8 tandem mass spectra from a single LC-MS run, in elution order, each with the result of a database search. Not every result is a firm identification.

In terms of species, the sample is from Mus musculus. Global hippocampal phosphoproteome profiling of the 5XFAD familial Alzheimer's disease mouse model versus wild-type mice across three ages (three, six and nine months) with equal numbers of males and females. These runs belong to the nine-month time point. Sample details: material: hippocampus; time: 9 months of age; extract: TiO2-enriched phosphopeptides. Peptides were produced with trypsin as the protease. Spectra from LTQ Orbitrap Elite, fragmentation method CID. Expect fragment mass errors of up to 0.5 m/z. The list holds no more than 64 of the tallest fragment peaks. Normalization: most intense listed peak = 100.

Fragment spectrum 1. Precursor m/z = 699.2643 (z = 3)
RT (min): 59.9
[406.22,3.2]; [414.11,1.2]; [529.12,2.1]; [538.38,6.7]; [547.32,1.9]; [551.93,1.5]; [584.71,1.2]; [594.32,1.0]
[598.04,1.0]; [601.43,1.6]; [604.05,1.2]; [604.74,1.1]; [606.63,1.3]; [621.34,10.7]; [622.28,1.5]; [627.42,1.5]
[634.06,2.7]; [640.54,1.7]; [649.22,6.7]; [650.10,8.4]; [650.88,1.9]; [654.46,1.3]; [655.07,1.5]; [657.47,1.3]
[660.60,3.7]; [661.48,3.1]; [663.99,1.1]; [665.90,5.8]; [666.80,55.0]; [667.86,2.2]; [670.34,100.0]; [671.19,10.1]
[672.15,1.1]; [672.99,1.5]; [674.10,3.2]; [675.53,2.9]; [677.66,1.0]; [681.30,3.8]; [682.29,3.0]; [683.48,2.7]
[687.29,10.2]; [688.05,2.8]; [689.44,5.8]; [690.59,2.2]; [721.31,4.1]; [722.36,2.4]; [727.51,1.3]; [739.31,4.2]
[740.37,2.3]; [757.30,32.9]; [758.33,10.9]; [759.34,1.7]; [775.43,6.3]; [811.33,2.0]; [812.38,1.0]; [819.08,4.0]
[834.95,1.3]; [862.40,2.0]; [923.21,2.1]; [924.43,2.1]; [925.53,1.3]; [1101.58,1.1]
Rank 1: MGPSSSPIPS(+79.97)PS(+79.97)PS(+79.97)PTDSK (toss-up); MGPSSSPIPS(+79.97)PS(+79.97)PSPTDS(+79.97)K (long shot); MGPSSSPIPS(+79.97)PS(+79.97)PSPT(+79.97)DSK (long shot)
Ions assigned, taking the likeliest candidate:
[406.22,3.2] y7(2+); [414.11,1.2] n/a; [529.12,2.1] n/a; [538.38,6.7] y9(2+); [547.32,1.9] n/a; [551.93,1.5] n/a; [584.71,1.2] n/a; [594.32,1.0] n/a
[598.04,1.0] n/a; [601.43,1.6] n/a; [604.05,1.2] n/a; [604.74,1.1] n/a; [606.63,1.3] n/a; [621.34,10.7] y11-98(2+); [622.28,1.5] n/a; [627.42,1.5] n/a
[634.06,2.7] n/a; [640.54,1.7] n/a; [649.22,6.7] n/a; [650.10,8.4] n/a; [650.88,1.9] n/a; [654.46,1.3] n/a; [655.07,1.5] n/a; [657.47,1.3] n/a
[660.60,3.7] n/a; [661.48,3.1] n/a; [663.99,1.1] n/a; [665.90,5.8] n/a; [666.80,55.0] precursor-98(3+); [667.86,2.2] n/a; [670.34,100.0] y11(2+); [671.19,10.1] n/a
[672.15,1.1] n/a; [672.99,1.5] n/a; [674.10,3.2] n/a; [675.53,2.9] n/a; [677.66,1.0] n/a; [681.30,3.8] n/a; [682.29,3.0] n/a; [683.48,2.7] n/a
[687.29,10.2] n/a; [688.05,2.8] n/a; [689.44,5.8] n/a; [690.59,2.2] n/a; [721.31,4.1] n/a; [722.36,2.4] n/a; [727.51,1.3] n/a; [739.31,4.2] b8-18
[740.37,2.3] b8-18 M+1; [757.30,32.9] b8; [758.33,10.9] b8 M+1; [759.34,1.7] n/a; [775.43,6.3] n/a; [811.33,2.0] n/a; [812.38,1.0] n/a; [819.08,4.0] y14(2+)
[834.95,1.3] n/a; [862.40,2.0] y15(2+); [923.21,2.1] n/a; [924.43,2.1] n/a; [925.53,1.3] n/a; [1101.58,1.1] n/a

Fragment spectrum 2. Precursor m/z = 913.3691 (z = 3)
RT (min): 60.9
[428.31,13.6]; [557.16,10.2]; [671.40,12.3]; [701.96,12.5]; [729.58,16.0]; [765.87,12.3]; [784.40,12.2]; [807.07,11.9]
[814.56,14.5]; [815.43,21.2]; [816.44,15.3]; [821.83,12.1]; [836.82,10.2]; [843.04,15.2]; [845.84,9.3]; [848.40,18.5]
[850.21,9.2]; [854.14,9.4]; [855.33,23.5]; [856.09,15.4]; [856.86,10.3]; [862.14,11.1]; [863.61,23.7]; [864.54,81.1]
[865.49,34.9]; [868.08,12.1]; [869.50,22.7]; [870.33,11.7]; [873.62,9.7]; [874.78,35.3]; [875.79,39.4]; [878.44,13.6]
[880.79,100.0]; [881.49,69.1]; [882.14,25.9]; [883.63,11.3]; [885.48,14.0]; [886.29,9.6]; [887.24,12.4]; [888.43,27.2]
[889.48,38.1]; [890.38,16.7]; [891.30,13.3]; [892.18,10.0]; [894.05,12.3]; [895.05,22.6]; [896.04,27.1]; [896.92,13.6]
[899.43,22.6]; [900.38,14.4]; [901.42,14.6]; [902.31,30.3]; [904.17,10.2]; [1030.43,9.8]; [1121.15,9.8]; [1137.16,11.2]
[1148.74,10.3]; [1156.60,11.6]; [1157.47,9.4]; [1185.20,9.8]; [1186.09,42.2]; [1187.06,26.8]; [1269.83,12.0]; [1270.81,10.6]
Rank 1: no reliable match

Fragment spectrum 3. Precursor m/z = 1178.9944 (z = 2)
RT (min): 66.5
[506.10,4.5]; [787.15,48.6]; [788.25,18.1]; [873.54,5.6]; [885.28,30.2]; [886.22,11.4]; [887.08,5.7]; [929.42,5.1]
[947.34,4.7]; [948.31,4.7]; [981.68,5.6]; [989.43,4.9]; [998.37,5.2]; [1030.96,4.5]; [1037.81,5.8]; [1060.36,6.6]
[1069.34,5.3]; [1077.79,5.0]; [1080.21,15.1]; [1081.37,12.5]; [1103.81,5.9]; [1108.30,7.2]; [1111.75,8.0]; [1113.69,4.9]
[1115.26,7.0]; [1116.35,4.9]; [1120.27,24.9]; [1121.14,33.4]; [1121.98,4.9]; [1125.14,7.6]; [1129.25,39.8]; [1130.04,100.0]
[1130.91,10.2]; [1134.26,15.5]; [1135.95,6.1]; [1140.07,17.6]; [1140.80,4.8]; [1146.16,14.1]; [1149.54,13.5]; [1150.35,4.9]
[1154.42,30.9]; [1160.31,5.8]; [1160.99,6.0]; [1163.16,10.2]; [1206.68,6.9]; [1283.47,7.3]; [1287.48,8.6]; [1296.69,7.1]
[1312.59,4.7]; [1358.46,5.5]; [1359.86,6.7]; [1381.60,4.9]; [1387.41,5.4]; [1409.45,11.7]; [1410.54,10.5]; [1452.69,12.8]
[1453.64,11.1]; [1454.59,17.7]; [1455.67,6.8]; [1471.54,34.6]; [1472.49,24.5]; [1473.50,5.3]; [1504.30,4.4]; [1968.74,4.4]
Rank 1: VDIITEEM(+15.99)PENALPS(+79.97)DEDDK with an M+1 precursor (very likely)
Chemical formula: C94H151N22O44PS; Share of listed intensity explained: 37%
Ions assigned:
[506.10,4.5] y4; [787.15,48.6] y7-98; [788.25,18.1] n/a; [873.54,5.6] n/a; [885.28,30.2] y7; [886.22,11.4] y7 M+1; [887.08,5.7] n/a; [929.42,5.1] b8-18
[947.34,4.7] b8; [948.31,4.7] n/a; [981.68,5.6] n/a; [989.43,4.9] n/a; [998.37,5.2] y8; [1030.96,4.5] n/a; [1037.81,5.8] n/a; [1060.36,6.6] n/a
[1069.34,5.3] y9; [1077.79,5.0] n/a; [1080.21,15.1] y19-98(2+); [1081.37,12.5] n/a; [1103.81,5.9] n/a; [1108.30,7.2] n/a; [1111.75,8.0] n/a; [1113.69,4.9] n/a
[1115.26,7.0] n/a; [1116.35,4.9] n/a; [1120.27,24.9] n/a; [1121.14,33.4] n/a; [1121.98,4.9] n/a; [1125.14,7.6] n/a; [1129.25,39.8] precursor-98(2+); [1130.04,100.0] n/a
[1130.91,10.2] n/a; [1134.26,15.5] n/a; [1135.95,6.1] n/a; [1140.07,17.6] n/a; [1140.80,4.8] n/a; [1146.16,14.1] n/a; [1149.54,13.5] n/a; [1150.35,4.9] n/a
[1154.42,30.9] n/a; [1160.31,5.8] n/a; [1160.99,6.0] n/a; [1163.16,10.2] n/a; [1206.68,6.9] n/a; [1283.47,7.3] n/a; [1287.48,8.6] b11; [1296.69,7.1] n/a
[1312.59,4.7] y11; [1358.46,5.5] b12; [1359.86,6.7] n/a; [1381.60,4.9] n/a; [1387.41,5.4] n/a; [1409.45,11.7] y12; [1410.54,10.5] y12 M+1; [1452.69,12.8] n/a
[1453.64,11.1] n/a; [1454.59,17.7] b13-17; [1455.67,6.8] b13-17 M+1; [1471.54,34.6] b13; [1472.49,24.5] b13 M+1; [1473.50,5.3] n/a; [1504.30,4.4] n/a; [1968.74,4.4] n/a

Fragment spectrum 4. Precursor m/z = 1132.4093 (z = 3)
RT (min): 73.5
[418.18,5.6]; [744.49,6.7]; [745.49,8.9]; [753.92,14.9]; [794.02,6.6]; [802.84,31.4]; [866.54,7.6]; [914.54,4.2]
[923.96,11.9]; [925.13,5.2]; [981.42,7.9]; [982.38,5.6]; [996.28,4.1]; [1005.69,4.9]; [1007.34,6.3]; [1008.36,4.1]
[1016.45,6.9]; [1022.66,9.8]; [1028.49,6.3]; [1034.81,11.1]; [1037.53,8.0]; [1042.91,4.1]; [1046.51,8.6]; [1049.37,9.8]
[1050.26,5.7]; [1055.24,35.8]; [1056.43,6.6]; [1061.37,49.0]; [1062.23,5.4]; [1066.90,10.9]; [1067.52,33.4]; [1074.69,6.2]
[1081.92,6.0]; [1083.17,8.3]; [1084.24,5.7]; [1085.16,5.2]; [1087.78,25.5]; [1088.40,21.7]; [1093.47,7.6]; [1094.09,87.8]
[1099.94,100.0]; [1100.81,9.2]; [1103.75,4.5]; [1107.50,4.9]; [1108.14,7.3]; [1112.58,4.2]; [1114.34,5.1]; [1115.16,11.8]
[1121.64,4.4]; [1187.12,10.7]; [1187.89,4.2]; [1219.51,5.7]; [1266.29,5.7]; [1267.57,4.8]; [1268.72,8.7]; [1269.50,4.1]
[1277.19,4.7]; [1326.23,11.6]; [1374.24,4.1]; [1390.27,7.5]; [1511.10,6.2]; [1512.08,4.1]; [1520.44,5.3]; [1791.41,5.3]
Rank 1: EEDGS(+79.97)FDYS(+79.97)DEDNKPLQGSQT(+79.97)S(+79.97)LDGTIK (long shot); EEDGS(+79.97)FDYS(+79.97)DEDNKPLQGS(+79.97)QTS(+79.97)LDGTIK (long shot); EEDGS(+79.97)FDYS(+79.97)DEDNKPLQGSQTS(+79.97)LDGT(+79.97)IK (long shot); EEDGS(+79.97)FDYS(+79.97)DEDNKPLQGS(+79.97)QT(+79.97)SLDGTIK (long shot)
Ions assigned, taking the likeliest candidate:
[418.18,5.6] y4; [744.49,6.7] n/a; [745.49,8.9] b6 or y13-18(2+); [753.92,14.9] y14-98(2+); [794.02,6.6] y14-18(2+); [802.84,31.4] y14(2+); [866.54,7.6] n/a; [914.54,4.2] n/a
[923.96,11.9] y16(2+); [925.13,5.2] n/a; [981.42,7.9] y17(2+); [982.38,5.6] n/a; [996.28,4.1] n/a; [1005.69,4.9] n/a; [1007.34,6.3] n/a; [1008.36,4.1] n/a
[1016.45,6.9] b17-98(2+); [1022.66,9.8] n/a; [1028.49,6.3] n/a; [1034.81,11.1] n/a; [1037.53,8.0] n/a; [1042.91,4.1] n/a; [1046.51,8.6] n/a; [1049.37,9.8] n/a
[1050.26,5.7] n/a; [1055.24,35.8] n/a; [1056.43,6.6] n/a; [1061.37,49.0] n/a; [1062.23,5.4] n/a; [1066.90,10.9] n/a; [1067.52,33.4] n/a; [1074.69,6.2] n/a
[1081.92,6.0] n/a; [1083.17,8.3] n/a; [1084.24,5.7] n/a; [1085.16,5.2] n/a; [1087.78,25.5] n/a; [1088.40,21.7] b19-98(2+); [1093.47,7.6] n/a; [1094.09,87.8] b18(2+)
[1099.94,100.0] precursor-98(3+); [1100.81,9.2] n/a; [1103.75,4.5] y19(2+); [1107.50,4.9] n/a; [1108.14,7.3] n/a; [1112.58,4.2] n/a; [1114.34,5.1] n/a; [1115.16,11.8] n/a
[1121.64,4.4] n/a; [1187.12,10.7] y20(2+); [1187.89,4.2] n/a; [1219.51,5.7] y21-98(2+); [1266.29,5.7] n/a; [1267.57,4.8] n/a; [1268.72,8.7] y21(2+); [1269.50,4.1] n/a
[1277.19,4.7] n/a; [1326.23,11.6] y22(2+); [1374.24,4.1] n/a; [1390.27,7.5] n/a; [1511.10,6.2] n/a; [1512.08,4.1] n/a; [1520.44,5.3] n/a; [1791.41,5.3] b14

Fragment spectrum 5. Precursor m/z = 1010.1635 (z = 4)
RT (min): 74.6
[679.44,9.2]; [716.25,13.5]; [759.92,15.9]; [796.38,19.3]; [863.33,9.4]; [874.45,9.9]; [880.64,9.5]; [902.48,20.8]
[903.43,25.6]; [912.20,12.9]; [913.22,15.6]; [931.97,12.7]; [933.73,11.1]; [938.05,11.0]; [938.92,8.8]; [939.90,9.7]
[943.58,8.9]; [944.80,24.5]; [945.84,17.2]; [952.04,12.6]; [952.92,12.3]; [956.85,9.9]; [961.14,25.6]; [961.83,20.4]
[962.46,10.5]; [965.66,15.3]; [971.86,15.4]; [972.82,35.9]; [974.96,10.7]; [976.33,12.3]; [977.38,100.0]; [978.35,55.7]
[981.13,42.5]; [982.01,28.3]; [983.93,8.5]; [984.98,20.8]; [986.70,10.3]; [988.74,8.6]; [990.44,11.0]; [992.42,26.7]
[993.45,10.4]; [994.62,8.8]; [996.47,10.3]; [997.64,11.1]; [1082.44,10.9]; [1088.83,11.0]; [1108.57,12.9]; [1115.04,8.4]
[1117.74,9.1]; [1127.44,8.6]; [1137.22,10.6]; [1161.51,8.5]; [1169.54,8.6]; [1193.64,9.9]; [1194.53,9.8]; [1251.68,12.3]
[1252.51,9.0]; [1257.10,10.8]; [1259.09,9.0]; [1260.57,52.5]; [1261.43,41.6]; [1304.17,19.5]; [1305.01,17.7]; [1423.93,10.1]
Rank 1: AASGITNQMSIDELSPC(+57.02)EEEAPS(+79.97)SPAEDEHNQN(+0.98)GNLD (long shot); AASGITNQMSIDELSPC(+57.02)EEEAPSS(+79.97)PAEDEHNQNGNLD with an M+1 precursor (long shot); AASGITNQMSIDELSPC(+57.02)EEEAPS(+79.97)SPAEDEHNQNGN(+0.98)LD (long shot); AASGITNQMSIDELSPC(+57.02)EEEAPS(+79.97)SPAEDEHN(+0.98)QNGNLD (long shot)
Ions assigned, taking the likeliest candidate:
[679.44,9.2] n/a; [716.25,13.5] n/a; [759.92,15.9] n/a; [796.38,19.3] n/a; [863.33,9.4] n/a; [874.45,9.9] n/a; [880.64,9.5] n/a; [902.48,20.8] n/a
[903.43,25.6] n/a; [912.20,12.9] y8; [913.22,15.6] n/a; [931.97,12.7] n/a; [933.73,11.1] n/a; [938.05,11.0] n/a; [938.92,8.8] n/a; [939.90,9.7] n/a
[943.58,8.9] n/a; [944.80,24.5] n/a; [945.84,17.2] n/a; [952.04,12.6] n/a; [952.92,12.3] n/a; [956.85,9.9] n/a; [961.14,25.6] n/a; [961.83,20.4] n/a
[962.46,10.5] n/a; [965.66,15.3] n/a; [971.86,15.4] n/a; [972.82,35.9] n/a; [974.96,10.7] n/a; [976.33,12.3] n/a; [977.38,100.0] n/a; [978.35,55.7] n/a
[981.13,42.5] n/a; [982.01,28.3] n/a; [983.93,8.5] n/a; [984.98,20.8] n/a; [986.70,10.3] n/a; [988.74,8.6] n/a; [990.44,11.0] n/a; [992.42,26.7] n/a
[993.45,10.4] n/a; [994.62,8.8] n/a; [996.47,10.3] n/a; [997.64,11.1] n/a; [1082.44,10.9] n/a; [1088.83,11.0] n/a; [1108.57,12.9] n/a; [1115.04,8.4] n/a
[1117.74,9.1] n/a; [1127.44,8.6] n/a; [1137.22,10.6] n/a; [1161.51,8.5] n/a; [1169.54,8.6] n/a; [1193.64,9.9] n/a; [1194.53,9.8] n/a; [1251.68,12.3] n/a
[1252.51,9.0] n/a; [1257.10,10.8] n/a; [1259.09,9.0] n/a; [1260.57,52.5] y22(2+); [1261.43,41.6] n/a; [1304.17,19.5] y23(2+); [1305.01,17.7] n/a; [1423.93,10.1] n/a

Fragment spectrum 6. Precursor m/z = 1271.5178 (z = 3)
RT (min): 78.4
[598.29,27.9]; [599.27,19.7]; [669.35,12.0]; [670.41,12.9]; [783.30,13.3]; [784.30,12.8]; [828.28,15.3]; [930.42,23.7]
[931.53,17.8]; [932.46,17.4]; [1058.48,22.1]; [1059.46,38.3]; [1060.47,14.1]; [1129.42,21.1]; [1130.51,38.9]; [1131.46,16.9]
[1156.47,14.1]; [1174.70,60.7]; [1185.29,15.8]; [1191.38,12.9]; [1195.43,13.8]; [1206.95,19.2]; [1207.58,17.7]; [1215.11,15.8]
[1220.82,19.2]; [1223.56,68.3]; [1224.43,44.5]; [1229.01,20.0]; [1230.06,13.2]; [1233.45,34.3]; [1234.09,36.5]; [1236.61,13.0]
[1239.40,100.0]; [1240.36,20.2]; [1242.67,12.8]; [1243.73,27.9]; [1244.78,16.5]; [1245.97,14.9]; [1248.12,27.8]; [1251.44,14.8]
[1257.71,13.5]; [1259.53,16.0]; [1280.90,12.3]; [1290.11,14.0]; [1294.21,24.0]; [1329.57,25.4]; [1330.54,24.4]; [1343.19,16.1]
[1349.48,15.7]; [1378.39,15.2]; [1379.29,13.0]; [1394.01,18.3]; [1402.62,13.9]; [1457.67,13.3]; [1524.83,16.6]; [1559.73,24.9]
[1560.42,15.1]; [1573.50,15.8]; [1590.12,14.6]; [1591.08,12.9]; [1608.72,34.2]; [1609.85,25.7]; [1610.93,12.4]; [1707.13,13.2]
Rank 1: EYGSQEGKHEYDDSSEEQSAEDSYEASPGSETQR with an M+1 precursor (long shot)
Ions assigned:
[598.29,27.9] n/a; [599.27,19.7] n/a; [669.35,12.0] n/a; [670.41,12.9] n/a; [783.30,13.3] n/a; [784.30,12.8] n/a; [828.28,15.3] n/a; [930.42,23.7] n/a
[931.53,17.8] n/a; [932.46,17.4] n/a; [1058.48,22.1] n/a; [1059.46,38.3] n/a; [1060.47,14.1] n/a; [1129.42,21.1] n/a; [1130.51,38.9] n/a; [1131.46,16.9] n/a
[1156.47,14.1] n/a; [1174.70,60.7] n/a; [1185.29,15.8] n/a; [1191.38,12.9] n/a; [1195.43,13.8] y22(2+); [1206.95,19.2] n/a; [1207.58,17.7] n/a; [1215.11,15.8] n/a
[1220.82,19.2] n/a; [1223.56,68.3] n/a; [1224.43,44.5] n/a; [1229.01,20.0] n/a; [1230.06,13.2] n/a; [1233.45,34.3] n/a; [1234.09,36.5] n/a; [1236.61,13.0] n/a
[1239.40,100.0] n/a; [1240.36,20.2] n/a; [1242.67,12.8] n/a; [1243.73,27.9] n/a; [1244.78,16.5] n/a; [1245.97,14.9] n/a; [1248.12,27.8] n/a; [1251.44,14.8] b22(2+)
[1257.71,13.5] n/a; [1259.53,16.0] n/a; [1280.90,12.3] n/a; [1290.11,14.0] n/a; [1294.21,24.0] n/a; [1329.57,25.4] n/a; [1330.54,24.4] n/a; [1343.19,16.1] n/a
[1349.48,15.7] n/a; [1378.39,15.2] n/a; [1379.29,13.0] n/a; [1394.01,18.3] n/a; [1402.62,13.9] n/a; [1457.67,13.3] n/a; [1524.83,16.6] n/a; [1559.73,24.9] n/a
[1560.42,15.1] n/a; [1573.50,15.8] n/a; [1590.12,14.6] n/a; [1591.08,12.9] n/a; [1608.72,34.2] y15-18 or b14-17; [1609.85,25.7] n/a; [1610.93,12.4] n/a; [1707.13,13.2] n/a

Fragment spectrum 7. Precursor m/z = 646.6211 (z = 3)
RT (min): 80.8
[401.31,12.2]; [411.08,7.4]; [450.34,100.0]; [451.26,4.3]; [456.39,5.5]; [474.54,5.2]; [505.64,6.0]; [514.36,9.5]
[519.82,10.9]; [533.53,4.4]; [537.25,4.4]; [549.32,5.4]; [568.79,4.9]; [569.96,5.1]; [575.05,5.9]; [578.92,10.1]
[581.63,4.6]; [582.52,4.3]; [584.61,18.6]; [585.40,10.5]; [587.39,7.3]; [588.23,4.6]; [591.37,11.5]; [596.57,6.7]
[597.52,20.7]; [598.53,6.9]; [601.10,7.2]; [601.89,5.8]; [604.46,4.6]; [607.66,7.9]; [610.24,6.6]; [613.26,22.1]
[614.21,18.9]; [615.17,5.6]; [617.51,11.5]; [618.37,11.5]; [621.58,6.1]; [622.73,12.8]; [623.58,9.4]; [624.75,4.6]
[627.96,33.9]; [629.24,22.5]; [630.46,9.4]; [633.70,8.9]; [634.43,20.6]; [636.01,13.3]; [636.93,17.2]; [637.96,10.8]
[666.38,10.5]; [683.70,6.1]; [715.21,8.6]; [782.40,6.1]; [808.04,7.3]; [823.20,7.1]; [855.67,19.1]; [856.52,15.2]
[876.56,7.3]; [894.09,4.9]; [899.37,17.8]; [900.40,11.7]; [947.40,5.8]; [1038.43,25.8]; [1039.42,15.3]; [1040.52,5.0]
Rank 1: LIYFEDEQPPT(+79.97)LS(+79.97)PK with an M+1 precursor (near certain)
Chemical formula: C83H127N17O32P2; Share of listed intensity explained: 34%
Ions assigned:
[401.31,12.2] y7-98(2+); [411.08,7.4] y3; [450.34,100.0] y7(2+); [451.26,4.3] n/a; [456.39,5.5] n/a; [474.54,5.2] n/a; [505.64,6.0] n/a; [514.36,9.5] y8(2+)
[519.82,10.9] b8(2+); [533.53,4.4] n/a; [537.25,4.4] b4; [549.32,5.4] n/a; [568.79,4.9] n/a; [569.96,5.1] n/a; [575.05,5.9] n/a; [578.92,10.1] y9(2+)
[581.63,4.6] n/a; [582.52,4.3] n/a; [584.61,18.6] n/a; [585.40,10.5] n/a; [587.39,7.3] y10-98(2+); [588.23,4.6] n/a; [591.37,11.5] n/a; [596.57,6.7] n/a
[597.52,20.7] n/a; [598.53,6.9] n/a; [601.10,7.2] n/a; [601.89,5.8] n/a; [604.46,4.6] n/a; [607.66,7.9] n/a; [610.24,6.6] n/a; [613.26,22.1] n/a
[614.21,18.9] n/a; [615.17,5.6] n/a; [617.51,11.5] n/a; [618.37,11.5] n/a; [621.58,6.1] n/a; [622.73,12.8] n/a; [623.58,9.4] n/a; [624.75,4.6] n/a
[627.96,33.9] n/a; [629.24,22.5] n/a; [630.46,9.4] n/a; [633.70,8.9] n/a; [634.43,20.6] n/a; [636.01,13.3] n/a; [636.93,17.2] n/a; [637.96,10.8] n/a
[666.38,10.5] b5; [683.70,6.1] n/a; [715.21,8.6] b12-98(2+); [782.40,6.1] n/a; [808.04,7.3] n/a; [823.20,7.1] n/a; [855.67,19.1] n/a; [856.52,15.2] n/a
[876.56,7.3] n/a; [894.09,4.9] n/a; [899.37,17.8] y7; [900.40,11.7] y7 M+1; [947.40,5.8] n/a; [1038.43,25.8] b8; [1039.42,15.3] b8 M+1; [1040.52,5.0] n/a

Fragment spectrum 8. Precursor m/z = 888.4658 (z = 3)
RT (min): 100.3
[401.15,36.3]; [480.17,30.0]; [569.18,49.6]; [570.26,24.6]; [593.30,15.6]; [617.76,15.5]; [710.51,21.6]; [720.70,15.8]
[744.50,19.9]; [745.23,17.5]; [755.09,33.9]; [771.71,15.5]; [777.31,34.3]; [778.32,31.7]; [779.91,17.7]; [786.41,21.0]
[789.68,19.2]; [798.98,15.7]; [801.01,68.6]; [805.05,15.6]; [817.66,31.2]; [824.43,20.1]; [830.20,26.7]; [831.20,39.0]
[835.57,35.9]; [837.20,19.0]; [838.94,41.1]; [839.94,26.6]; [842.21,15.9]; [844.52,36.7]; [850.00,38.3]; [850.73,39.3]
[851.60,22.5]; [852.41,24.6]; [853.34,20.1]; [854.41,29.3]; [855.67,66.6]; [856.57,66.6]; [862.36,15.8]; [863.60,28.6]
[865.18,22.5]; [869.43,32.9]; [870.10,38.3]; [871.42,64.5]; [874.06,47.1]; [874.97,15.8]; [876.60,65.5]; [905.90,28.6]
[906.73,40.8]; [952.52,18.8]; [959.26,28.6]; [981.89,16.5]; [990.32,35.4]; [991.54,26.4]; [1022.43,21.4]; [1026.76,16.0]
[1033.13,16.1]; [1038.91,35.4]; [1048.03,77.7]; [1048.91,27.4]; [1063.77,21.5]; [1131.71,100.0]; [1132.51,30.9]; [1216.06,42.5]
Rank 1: KPS(+79.97)PTQAAETPALDLPLPSVPAPATL with an M+1 precursor (toss-up); KPSPTQAAET(+79.97)PALDLPLPSVPAPATL with an M+1 precursor (long shot); KPSPT(+79.97)QAAETPALDLPLPSVPAPATL with an M+1 precursor (long shot)
Ions assigned, taking the likeliest candidate:
[401.15,36.3] y4; [480.17,30.0] n/a; [569.18,49.6] y6; [570.26,24.6] y6 M+1; [593.30,15.6] n/a; [617.76,15.5] n/a; [710.51,21.6] n/a; [720.70,15.8] n/a
[744.50,19.9] b14(2+); [745.23,17.5] n/a; [755.09,33.9] y8; [771.71,15.5] n/a; [777.31,34.3] n/a; [778.32,31.7] n/a; [779.91,17.7] n/a; [786.41,21.0] n/a
[789.68,19.2] n/a; [798.98,15.7] n/a; [801.01,68.6] b15(2+); [805.05,15.6] n/a; [817.66,31.2] n/a; [824.43,20.1] n/a; [830.20,26.7] n/a; [831.20,39.0] n/a
[835.57,35.9] n/a; [837.20,19.0] n/a; [838.94,41.1] n/a; [839.94,26.6] n/a; [842.21,15.9] n/a; [844.52,36.7] n/a; [850.00,38.3] n/a; [850.73,39.3] n/a
[851.60,22.5] n/a; [852.41,24.6] y9; [853.34,20.1] n/a; [854.41,29.3] n/a; [855.67,66.6] precursor-98(3+); [856.57,66.6] n/a; [862.36,15.8] n/a; [863.60,28.6] n/a
[865.18,22.5] n/a; [869.43,32.9] n/a; [870.10,38.3] n/a; [871.42,64.5] n/a; [874.06,47.1] n/a; [874.97,15.8] n/a; [876.60,65.5] n/a; [905.90,28.6] b17(2+) or b18-98(2+)
[906.73,40.8] n/a; [952.52,18.8] n/a; [959.26,28.6] n/a; [981.89,16.5] n/a; [990.32,35.4] b9; [991.54,26.4] n/a; [1022.43,21.4] n/a; [1026.76,16.0] n/a
[1033.13,16.1] n/a; [1038.91,35.4] n/a; [1048.03,77.7] n/a; [1048.91,27.4] n/a; [1063.77,21.5] n/a; [1131.71,100.0] b22(2+); [1132.51,30.9] n/a; [1216.06,42.5] b24(2+)